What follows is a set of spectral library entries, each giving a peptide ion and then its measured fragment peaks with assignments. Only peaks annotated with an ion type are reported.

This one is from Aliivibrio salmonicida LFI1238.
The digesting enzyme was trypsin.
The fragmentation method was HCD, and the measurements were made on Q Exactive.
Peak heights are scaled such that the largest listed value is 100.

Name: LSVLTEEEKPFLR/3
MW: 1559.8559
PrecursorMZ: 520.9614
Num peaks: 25
120.081 95 imm F
159.113 38 int SV-CO
173.129 61 a2
175.119 53 y1
183.113 21 b2-H2O
185.165 62 int VL-CO
187.108 43 int SV
187.144 19 int LT-CO
197.129 16 int LT-H2O
201.123 70 b2
203.103 23 int TE-CO
213.160 23 int VL
215.139 29 int LT
231.098 48 int TE
282.181 27 b3-H2O
532.324 100 y4
574.801 70 y9 2+
631.344 63 y10 2+
660.419 36 y5
680.877 24 y11 2+
724.393 23 y12 2+
789.462 33 y6
918.505 42 y7
1047.546 34 y8
1148.594 39 y9
Confidence: 0.99

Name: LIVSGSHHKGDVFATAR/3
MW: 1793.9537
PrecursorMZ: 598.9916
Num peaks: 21
175.119 17 y1
199.180 100 a2
227.175 44 b2
266.161 7 int HK
369.151 7 int SGSH
418.240 6 y4
523.603 6 y15 3+
548.286 9 y5-NH3
551.294 11 y10 2+
565.309 10 y5
619.822 8 y11 2+
664.378 17 y6
691.849 10 y13 2+
735.365 42 y14 2+
766.889 5 b15-NH3 2+
775.890 8 y15-H2O 2+
784.899 75 y15 2+
836.425 33 y8
841.442 9 y16 2+
964.520 26 y9
1101.579 20 y10
Confidence: 0.99

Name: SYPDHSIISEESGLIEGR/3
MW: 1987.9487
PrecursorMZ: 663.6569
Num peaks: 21
175.119 20 y1
189.087 11 int SE-CO
199.071 10 int SE-H2O
217.082 20 int SE
223.108 100 a2
232.140 37 y2
243.134 12 int IE
251.102 18 b2
350.146 11 int PDH
361.183 38 y3
437.177 10 int PDHS
474.267 56 y4
550.261 17 int PDHSI
587.351 17 y5
644.372 50 y6
731.404 57 y7
782.345 12 b7-H2O
800.357 11 b7
860.447 27 y8
913.441 9 b8
1076.521 20 y10
Confidence: 0.99

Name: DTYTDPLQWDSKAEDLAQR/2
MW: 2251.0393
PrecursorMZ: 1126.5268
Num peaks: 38
175.119 23 y1
183.149 19 int PL-CO
211.144 17 int PL
217.082 12 b2
303.177 10 y2
326.171 8 int DPL
339.202 44 int PLQ
362.134 37 b3-H2O
374.214 17 y3
380.145 18 b3
454.229 11 int DPLQ
463.182 12 b4-H2O
481.193 9 b4
487.298 73 y4
578.209 12 b5-H2O
596.219 8 b5
602.325 22 y5
640.309 16 int PLQWD
715.341 13 y12-NH3 2+
723.852 11 y12 2+
731.367 17 y6
802.404 40 y7
806.355 10 b7
820.410 12 y14-NH3 2+
828.919 100 y14 2+
886.434 8 y15 2+
930.500 14 y8
934.415 8 b8
936.958 8 y16 2+
1017.532 62 y9
1118.021 9 p-NH3 2+
1132.558 56 y10
1318.638 78 y11
1429.674 15 y12-NH3
1446.697 26 y12
1559.780 9 y13
1656.833 46 y14
1771.860 9 y15
Confidence: 0.99

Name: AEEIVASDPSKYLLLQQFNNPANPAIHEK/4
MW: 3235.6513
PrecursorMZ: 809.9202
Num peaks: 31
227.175 13 int LL
242.150 21 int LQ
243.134 27 int EI
257.124 13 int QQ
258.144 17 y2-H2O
259.092 13 int EE
262.118 13 int FN
267.108 20 int HE
276.155 13 y2
283.140 24 int NPA
313.187 18 int PSK
330.129 100 b3
370.208 11 int LQQ
413.214 56 y3
415.218 20 a4
443.213 32 b4
488.764 23 y9 2+
526.300 14 y4
542.282 11 b5
548.283 11 int PAIHE
694.388 88 y6
702.420 21 int PSKYLL
879.469 13 y8
976.521 94 y9
1090.561 23 y10
1179.603 12 b21 2+
1204.609 25 y11
1290.620 17 b12
1291.621 17 b12 13C
1351.674 16 y12
1403.703 11 b13
Confidence: 0.99